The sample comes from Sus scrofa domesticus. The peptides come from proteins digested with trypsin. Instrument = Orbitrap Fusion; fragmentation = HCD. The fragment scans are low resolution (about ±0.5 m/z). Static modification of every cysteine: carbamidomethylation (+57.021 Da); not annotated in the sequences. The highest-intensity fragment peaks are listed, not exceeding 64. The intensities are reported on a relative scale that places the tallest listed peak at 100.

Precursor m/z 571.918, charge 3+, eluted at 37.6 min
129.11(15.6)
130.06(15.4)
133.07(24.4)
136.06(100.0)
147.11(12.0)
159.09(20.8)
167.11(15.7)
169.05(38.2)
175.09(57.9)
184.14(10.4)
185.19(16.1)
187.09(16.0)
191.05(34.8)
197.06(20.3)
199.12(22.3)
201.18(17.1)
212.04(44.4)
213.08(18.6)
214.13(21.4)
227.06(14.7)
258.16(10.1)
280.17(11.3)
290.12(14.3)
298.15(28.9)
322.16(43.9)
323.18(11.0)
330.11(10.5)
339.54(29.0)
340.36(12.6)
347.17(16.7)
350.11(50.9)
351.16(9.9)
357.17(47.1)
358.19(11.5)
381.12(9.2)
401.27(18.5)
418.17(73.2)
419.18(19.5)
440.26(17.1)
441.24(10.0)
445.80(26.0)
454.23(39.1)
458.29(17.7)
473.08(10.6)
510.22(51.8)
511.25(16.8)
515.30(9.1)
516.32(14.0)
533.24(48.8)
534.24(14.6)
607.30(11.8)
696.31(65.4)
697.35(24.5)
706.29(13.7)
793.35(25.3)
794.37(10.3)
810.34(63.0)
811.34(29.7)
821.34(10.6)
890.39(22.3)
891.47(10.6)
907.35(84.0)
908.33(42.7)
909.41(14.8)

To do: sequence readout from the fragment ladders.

Neutral precursor mass: 1712.732 Da, from m/z 571.918 at charge 3+.

y ions: C-terminus first, starting mass water plus a proton (19.018):
y1 175.09: +156.07 = R
y2 290.12: +115.03 = D
y3 418.17: +128.05 = K/Q
y4 533.24: +115.07 = D
y5 696.31: +163.07 = Y
y6 810.34: +114.03 = N
y7 907.35: +97.01 = P
Remaining mass between the last y ion and MH+: 806.39 = a gap, left open

The b ions, taken from the N-terminus, build up from a proton (1.007):
b2 350.11: +349.10 = a gap that fits W + Y (order open)
b3 510.22: +160.11 = C(+57.02)
b4 607.30: +97.08 = P
b5 706.29: +98.99 = V

Across the two ladders, b 706.29 to the complement of y 907.35: 101.11 = T

These steps get as far as (349.10 Da)CPVTPNYD(K/Q)DR, leaving the gaps open.

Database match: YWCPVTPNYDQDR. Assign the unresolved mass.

349.10: YW, 349.143 by calculation
Its calculated mass is 1712.725 Da, and the precursor gives 1712.732.

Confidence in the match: firm
Labelled peaks: 136.06 = imm(Y), 159.09 = imm(W), 175.09 = y1, 290.12 = y2, 322.16 = a2, 350.11 = b2, 351.16 = b2 isotope, 418.17 = y3, 419.18 = y3 isotope, 454.23 = y7++, 510.22 = b3, 511.25 = b3 isotope, 533.24 = y4, 534.24 = y4 isotope, 607.30 = b4, 696.31 = y5, 697.35 = y5 isotope, 706.29 = b5, 810.34 = y6, 811.34 = y6 isotope, 890.39 = y7-NH3, 891.47 = y7-NH3 isotope, 907.35 = y7, 908.33 = y7 isotope